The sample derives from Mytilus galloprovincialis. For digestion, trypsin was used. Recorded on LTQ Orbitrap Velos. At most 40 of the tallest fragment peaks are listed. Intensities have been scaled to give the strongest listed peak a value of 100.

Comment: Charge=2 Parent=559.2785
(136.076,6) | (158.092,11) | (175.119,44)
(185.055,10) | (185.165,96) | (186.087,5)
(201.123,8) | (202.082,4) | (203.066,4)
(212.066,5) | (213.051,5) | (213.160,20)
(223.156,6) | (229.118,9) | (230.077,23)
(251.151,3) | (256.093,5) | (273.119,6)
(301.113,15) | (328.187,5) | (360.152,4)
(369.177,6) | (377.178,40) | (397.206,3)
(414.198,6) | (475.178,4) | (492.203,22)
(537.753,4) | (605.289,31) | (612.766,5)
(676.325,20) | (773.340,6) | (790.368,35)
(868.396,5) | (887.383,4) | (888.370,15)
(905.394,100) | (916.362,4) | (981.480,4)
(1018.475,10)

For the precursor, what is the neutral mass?
1116.542 Da, from (m/z − 1.00728) × 2.

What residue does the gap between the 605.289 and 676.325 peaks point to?
Peak-to-peak difference 71.036; matches alanine (A), residue mass 71.037.

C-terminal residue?
Arginine (R)

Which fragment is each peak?
158.092: y1-NH3, 175.119: y1, 185.055: int. DS-H2O, 185.165: a2, 186.087: int. NA, 201.123: int. ID-CO, 202.082: int. DN-CO, 203.066: int. DS, 213.160: b2, 229.118: int. ID, 230.077: int. DN, 273.119: y2-NH3, 301.113: int. DNA, 328.187: b3, 360.152: y3-NH3, 377.178: y3, 414.198: int. IDNA, 475.178: y4-NH3, 492.203: y4, 605.289: y5, 676.325: y6, 773.340: y7-NH3, 790.368: y7, 887.383: y8-H2O, 888.370: y8-NH3, 905.394: y8, 1018.475: y9

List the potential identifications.
- VIDNALDSDR 0.99

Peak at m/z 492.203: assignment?
The peak at m/z 492.203 comes from y4, that is, the last 4 residues (DSDR), charge 1+.

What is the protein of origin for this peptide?
Spectrin beta chain (MGAL_10B079156, A0A8B6DFL6), residues 288 to 297; the same sequence is also encoded elsewhere (other genes: 1).

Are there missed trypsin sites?
None.

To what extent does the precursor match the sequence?
A theoretical m/z of 559.2778 puts the error at +1.2 ppm.